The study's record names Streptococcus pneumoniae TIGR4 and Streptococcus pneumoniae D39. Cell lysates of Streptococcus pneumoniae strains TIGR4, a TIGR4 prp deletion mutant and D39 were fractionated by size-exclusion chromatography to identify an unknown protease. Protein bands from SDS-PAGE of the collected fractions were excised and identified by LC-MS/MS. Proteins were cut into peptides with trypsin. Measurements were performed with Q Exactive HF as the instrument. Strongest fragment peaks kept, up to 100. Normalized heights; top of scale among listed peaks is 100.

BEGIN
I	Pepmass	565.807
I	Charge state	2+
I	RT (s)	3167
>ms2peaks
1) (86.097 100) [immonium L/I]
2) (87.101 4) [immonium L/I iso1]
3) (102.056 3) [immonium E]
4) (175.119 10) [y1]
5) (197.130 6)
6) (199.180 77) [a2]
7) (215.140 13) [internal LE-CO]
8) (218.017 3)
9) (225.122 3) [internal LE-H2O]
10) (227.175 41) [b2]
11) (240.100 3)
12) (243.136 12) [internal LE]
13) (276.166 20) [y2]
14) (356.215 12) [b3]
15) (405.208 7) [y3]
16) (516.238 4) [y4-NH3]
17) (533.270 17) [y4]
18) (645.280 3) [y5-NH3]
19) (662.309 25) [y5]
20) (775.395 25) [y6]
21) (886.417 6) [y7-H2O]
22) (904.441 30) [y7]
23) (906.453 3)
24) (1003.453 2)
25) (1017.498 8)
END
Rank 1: ILEIEQETR - 0.99
Chemical formula: C48H83N13O18
Bonds covered: 7 of 8
Source protein: Adenylosuccinate lyase (purB, A0A0H2ZQC4)
Residues: 59-67
Species: Streptococcus pneumoniae